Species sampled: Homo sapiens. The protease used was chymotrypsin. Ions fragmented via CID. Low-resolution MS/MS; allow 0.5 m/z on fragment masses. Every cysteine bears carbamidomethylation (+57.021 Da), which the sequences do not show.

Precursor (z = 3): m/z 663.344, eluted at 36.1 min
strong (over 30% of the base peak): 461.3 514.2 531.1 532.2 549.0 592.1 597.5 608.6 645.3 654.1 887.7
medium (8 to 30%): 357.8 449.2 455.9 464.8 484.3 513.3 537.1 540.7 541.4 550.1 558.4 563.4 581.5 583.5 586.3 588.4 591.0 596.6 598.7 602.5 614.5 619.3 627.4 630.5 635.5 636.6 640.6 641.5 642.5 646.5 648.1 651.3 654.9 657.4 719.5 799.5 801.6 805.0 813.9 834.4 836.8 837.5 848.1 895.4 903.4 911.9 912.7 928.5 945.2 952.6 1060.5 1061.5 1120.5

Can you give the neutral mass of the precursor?
A neutral mass of 1987.010 Da follows from (m/z − 1.00728) × 3.

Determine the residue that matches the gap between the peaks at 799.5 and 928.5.
That is a gap of 129.0, so it matches glutamate (E) (residue mass 129.0).

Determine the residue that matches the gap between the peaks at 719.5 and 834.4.
That is a gap of 114.9, so it matches aspartate (D) (residue mass 115.0).

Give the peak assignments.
[(719.5, "y(6)+"), (834.4, "y(7)+ +D"), (1060.5, "y(9)+ +PE"), (531.1, "y(9)++"), (801.6, "y(13)++"), (887.7, "y(15)++ +TA"), (592.1, "y(15)+++"), (945.2, "y(16)++ +D"), (799.5, "b(7)+"), (928.5, "b(8)+ +E"), (464.8, "b(8)++"), (513.3, "b(9)++ +P"), (635.5, "b(11)++ +ED"), (848.1, "b(15)++"), (911.9, "b(16)++ +Q"), (608.6, "b(16)+++"), (1061.5, "y(9)+ isotope")]

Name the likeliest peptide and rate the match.
VDTAQRKEPEDGRLVQF [near certain, 99%]

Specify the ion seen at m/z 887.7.
For m/z 887.7, the assignment is y(15)++: the last 15 residues (TAQRKEPEDGRLVQF), charge 2+.